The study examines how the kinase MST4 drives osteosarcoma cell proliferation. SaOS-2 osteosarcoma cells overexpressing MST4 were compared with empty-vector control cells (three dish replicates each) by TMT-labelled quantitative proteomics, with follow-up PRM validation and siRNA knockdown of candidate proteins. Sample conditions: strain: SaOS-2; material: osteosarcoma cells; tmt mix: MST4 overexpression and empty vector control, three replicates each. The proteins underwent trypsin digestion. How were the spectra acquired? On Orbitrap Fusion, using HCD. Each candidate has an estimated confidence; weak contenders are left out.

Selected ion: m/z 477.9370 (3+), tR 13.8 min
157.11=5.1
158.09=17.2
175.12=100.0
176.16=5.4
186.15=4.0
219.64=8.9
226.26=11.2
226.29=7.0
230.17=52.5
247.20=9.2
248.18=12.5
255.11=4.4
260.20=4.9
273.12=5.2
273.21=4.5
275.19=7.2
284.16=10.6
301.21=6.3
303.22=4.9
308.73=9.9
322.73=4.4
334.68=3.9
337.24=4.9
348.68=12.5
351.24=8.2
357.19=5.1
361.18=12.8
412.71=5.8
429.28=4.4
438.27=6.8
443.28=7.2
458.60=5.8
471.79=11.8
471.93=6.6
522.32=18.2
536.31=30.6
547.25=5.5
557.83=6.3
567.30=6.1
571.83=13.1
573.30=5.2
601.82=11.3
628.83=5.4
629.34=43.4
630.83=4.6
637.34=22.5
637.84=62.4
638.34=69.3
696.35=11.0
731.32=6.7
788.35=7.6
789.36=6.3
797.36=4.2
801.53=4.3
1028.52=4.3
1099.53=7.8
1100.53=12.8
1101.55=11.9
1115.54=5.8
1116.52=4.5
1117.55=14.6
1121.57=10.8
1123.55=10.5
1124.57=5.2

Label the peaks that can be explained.
175.12: y1+ +R
361.18: y3+ +AD
547.25: y5+ +GE
731.32: y7+ +PS
788.35: y8+ +G
573.30: y9++ +K[TMT6plex]
322.73: b2++ +[TMT6plex]-GK[TMT6plex]
351.24: b3++ +G
443.28: b5++ +PS
471.79: b6++ +G
536.31: b7++ +E
571.83: b8++ +A
629.34: b9++ +D
157.11: y1-H2O+
158.09: y1-NH3+
273.12: y2-NH3+
471.93: p-H2O+++
230.17: whole tag

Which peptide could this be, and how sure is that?
[TMT6plex]-GK[TMT6plex]GPSGEADR
Match confidence: very high, 99%

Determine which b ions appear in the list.
b2, b3, b5, b6, b7, b8 and b9.

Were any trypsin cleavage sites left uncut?
Yes: after K2 (1 in all).